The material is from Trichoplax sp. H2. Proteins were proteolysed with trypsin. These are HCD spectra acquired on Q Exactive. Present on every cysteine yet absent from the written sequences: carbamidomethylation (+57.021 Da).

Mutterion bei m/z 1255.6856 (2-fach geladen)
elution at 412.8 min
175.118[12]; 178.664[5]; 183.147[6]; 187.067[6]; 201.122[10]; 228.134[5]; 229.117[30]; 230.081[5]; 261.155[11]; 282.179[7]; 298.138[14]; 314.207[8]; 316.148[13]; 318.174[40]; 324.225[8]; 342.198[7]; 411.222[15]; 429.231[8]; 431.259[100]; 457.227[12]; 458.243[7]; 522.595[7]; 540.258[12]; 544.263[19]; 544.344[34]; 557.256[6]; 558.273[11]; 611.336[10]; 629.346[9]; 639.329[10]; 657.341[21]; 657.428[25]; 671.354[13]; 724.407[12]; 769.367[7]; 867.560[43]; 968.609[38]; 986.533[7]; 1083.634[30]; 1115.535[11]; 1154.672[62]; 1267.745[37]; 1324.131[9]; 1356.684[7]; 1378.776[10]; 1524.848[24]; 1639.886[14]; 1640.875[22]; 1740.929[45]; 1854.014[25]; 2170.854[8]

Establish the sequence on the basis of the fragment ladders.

Precursor: m/z 1255.6856; charge: 2+; neutral mass: 2509.357 Da.

From the C-terminus, the y series, with water plus one proton (19.018) as its origin:
y2 261.155: +242.137 = a gap, perhaps E + L/I, or K + N
y3 318.174: +57.019 = G
y4 431.259: +113.085 = L/I
y5 544.344: +113.085 = L/I
y6 657.428: +113.084 = L/I
y8 867.560: +210.132 = a gap, perhaps L/I + P
y9 968.609: +101.049 = T
y10 1083.634: +115.025 = D
y11 1154.672: +71.038 = A
y12 1267.745: +113.073 = L/I
y14 1524.848: +257.103 = a gap, perhaps A + W, or C(+57.02) + P, or E + Q
y15 1639.886: +115.038 = D
y16 1740.929: +101.043 = T
y17 1854.014: +113.085 = L/I
Interval from the last y ion to the full peptide (MH+): 656.35 = an unassigned stretch

In the b series, reading runs from the N-terminus and begins at a proton (1.007):
b2 229.117: +228.110 = a gap, perhaps D + L/I, or E + V, or M + P
b3 342.198: +113.081 = L/I
b4 457.227: +115.029 = D
b5 544.263: +87.036 = S
b6 657.341: +113.078 = L/I
b? 1115.535: +458.194 = an unassigned stretch
b? 1356.684: +241.149 = a gap, perhaps L/I + Q

b 1115.535 plus y 1524.848 differs from the neutral mass plus two protons by 129.01 = E
b 1115.535 plus y 1267.745 differs from the neutral mass plus two protons by 128.09 = Q

Result: [228.110 Da]LDSLLTDEQLADT[210.132 Da]LLLG[242.137 Da], incomplete where a mass is shown. Each L may be isoleucine.

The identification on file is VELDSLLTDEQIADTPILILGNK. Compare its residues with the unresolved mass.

VE accounts for the 228.110 gap (calc. 228.111).
PI accounts for the 210.132 gap (calc. 210.137).
NK accounts for the 242.137 gap (calc. 242.138).
Calculated mass 2509.353 Da; observed 2509.357 Da.

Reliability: very high, 99%
Interpreted peaks: 261.155 y2, 318.174 y3, 431.259 y4, 544.344 y5, 657.428 y6, 867.560 y8, 968.609 y9, 1083.634 y10, 1154.672 y11, 1267.745 y12, 1524.848 y14, 1639.886 y15, 1740.929 y16, 1854.014 y17, 229.117 b2, 342.198 b3, 457.227 b4, 544.263 b5, 657.341 b6, 1115.535 b10, 1356.684 b12, 1378.776 y13-NH3, 639.329 b6-H2O, 201.122 a2, 314.207 a3, 429.231 a4, 629.346 a6, 298.138 int LDS-H2O, 316.148 int LDS, 324.225 int PIL, 1640.875 y15 13C